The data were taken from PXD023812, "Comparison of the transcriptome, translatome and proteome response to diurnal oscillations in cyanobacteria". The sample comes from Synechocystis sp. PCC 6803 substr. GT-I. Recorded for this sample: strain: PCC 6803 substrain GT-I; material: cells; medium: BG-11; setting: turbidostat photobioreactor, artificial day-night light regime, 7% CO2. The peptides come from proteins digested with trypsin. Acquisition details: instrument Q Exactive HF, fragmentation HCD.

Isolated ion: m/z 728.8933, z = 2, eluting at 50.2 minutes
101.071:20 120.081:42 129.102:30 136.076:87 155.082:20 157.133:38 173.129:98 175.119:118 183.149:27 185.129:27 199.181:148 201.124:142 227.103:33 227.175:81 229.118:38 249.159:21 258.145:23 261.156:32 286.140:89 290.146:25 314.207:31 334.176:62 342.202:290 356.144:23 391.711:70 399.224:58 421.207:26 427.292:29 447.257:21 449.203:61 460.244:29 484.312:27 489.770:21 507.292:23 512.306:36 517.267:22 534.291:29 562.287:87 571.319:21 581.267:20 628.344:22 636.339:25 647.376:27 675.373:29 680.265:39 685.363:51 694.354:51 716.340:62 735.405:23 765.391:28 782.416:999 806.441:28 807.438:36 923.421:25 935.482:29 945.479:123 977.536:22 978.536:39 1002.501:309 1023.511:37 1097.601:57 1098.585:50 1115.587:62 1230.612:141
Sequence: LLDLGYPGGPAIDR
Conf.: 99%
Modified residues: none
Elemental formula: C66H105N17O20
Error: -0.1 ppm
Share of listed intensity explained: 69%
Bond coverage: 10 of 13
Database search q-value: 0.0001
From protein: tRNA N6-adenosine threonylcarbamoyltransferase (tsaD, P74034)
Taxon: Synechocystis sp.
Stretches of unproven order: P10-I12
Ions assigned: {"imm(Y)": 136.076, "int(PG)": 155.082, "int(AI-CO)": 157.133, "y1": 175.119, "int(AI)": 185.129, "a2": 199.181, "b2": 227.175, "int(DLG)": 286.140, "y2": 290.146, "a3": 314.207, "y7-H2O²⁺": 334.176, "b3": 342.202, "y8²⁺": 391.711, "int(LDLG)": 399.224, "int(DLGY)": 449.203, "a5": 484.312, "b5": 512.306, "y5": 571.319, "y6": 628.344, "a6": 647.376, "b6": 675.373, "y7": 685.363, "y8-NH3": 765.391, "y8": 782.416, "y9": 945.479, "y10": 1002.501, "y11": 1115.587, "y12": 1230.612}
Apparently also in the isolation window: LDHSQLLTDPEEAVEFVNK/3 at m/z 728.70, with b2 229.118, y2 261.156, y4 507.292, b5 581.267, y5 636.339, b6 694.354, y6 735.405, y7 806.441, b7 807.438, y8 935.482, b9 1023.511